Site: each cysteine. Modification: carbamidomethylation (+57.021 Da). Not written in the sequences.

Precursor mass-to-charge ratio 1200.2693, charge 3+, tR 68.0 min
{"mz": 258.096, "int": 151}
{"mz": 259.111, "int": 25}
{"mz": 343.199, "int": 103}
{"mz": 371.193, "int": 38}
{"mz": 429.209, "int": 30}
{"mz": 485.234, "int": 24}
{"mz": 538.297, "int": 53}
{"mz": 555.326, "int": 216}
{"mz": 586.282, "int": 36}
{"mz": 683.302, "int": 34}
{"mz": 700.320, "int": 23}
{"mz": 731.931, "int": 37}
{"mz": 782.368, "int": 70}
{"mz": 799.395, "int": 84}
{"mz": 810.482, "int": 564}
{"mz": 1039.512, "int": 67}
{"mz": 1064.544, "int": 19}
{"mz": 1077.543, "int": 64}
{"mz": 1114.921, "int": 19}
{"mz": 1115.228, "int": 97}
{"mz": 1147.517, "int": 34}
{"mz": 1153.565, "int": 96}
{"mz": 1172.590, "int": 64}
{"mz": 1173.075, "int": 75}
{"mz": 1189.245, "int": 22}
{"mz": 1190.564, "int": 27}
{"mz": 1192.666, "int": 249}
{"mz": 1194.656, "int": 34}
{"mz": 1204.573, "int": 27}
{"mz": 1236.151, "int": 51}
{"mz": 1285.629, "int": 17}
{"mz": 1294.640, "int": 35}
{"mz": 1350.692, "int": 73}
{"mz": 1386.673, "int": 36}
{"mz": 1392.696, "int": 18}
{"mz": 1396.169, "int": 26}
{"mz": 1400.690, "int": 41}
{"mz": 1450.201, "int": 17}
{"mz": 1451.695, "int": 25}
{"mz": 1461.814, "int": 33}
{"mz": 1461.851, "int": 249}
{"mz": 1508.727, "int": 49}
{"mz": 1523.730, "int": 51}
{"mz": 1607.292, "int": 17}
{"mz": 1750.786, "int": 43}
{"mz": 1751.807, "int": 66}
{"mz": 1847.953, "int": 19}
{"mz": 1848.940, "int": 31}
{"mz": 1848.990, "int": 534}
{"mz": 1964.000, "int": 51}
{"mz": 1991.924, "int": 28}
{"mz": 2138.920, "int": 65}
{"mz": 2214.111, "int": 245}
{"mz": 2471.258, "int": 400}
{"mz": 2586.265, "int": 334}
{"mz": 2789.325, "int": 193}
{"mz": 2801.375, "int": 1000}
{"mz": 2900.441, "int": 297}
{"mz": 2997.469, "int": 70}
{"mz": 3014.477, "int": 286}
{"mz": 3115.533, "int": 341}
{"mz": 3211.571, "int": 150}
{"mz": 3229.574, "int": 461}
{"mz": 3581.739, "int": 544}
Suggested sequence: AADINTNVTLDKESYDNSADRIPGLDAALPPVSR
Match confidence: 0.90
Modifications: none; Share of listed intensity explained: 46%; Cleavages seen: 15 of 33; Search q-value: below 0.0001; Observed mass: 3597.786 Da; Residues whose order the peaks leave open: A1-I4, T9-L10, K12-E13, S14-Y15, N17-D20, P23-D26, A27-L29, P30-R34
Annotation: y(5) (555.326); y(8) +AAL (810.482); y(12) (1192.666); y(14) +RI (1461.851); y(18) (1848.990); y(19) +D (1964.000); y(21) +SY (2214.111); y(23) +KE (2471.258); y(24) +D (2586.265); y(26)²⁺ +TL (1400.690); b(4) (371.193); b(5) +N (485.234); b(6) +T (586.282); b(7) +N (700.320); b(8) +V (799.395); b(16) (1750.786); b(21)²⁺ (1147.517); b(26) (2789.325); y(5)-NH3 (538.297); y(30)-NH3 (3211.571); b(7)-NH3 (683.302); b(8)-NH3 (782.368); a(4) (343.199); int(NTNV) (429.209)

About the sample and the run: The biological source of the sample is Sordaria macrospora. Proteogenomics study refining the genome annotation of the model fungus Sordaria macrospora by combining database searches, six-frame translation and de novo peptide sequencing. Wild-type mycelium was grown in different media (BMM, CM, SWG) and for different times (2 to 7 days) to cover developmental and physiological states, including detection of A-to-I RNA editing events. Experimental condition: strain: R19027 (wild type); genotype: wild type; genome: PRJNA391581; material: mycelium; time: 7 days; medium: BMM liquid medium; method: trypsin digestion, pH 8. The peptides result from digestion with trypsin.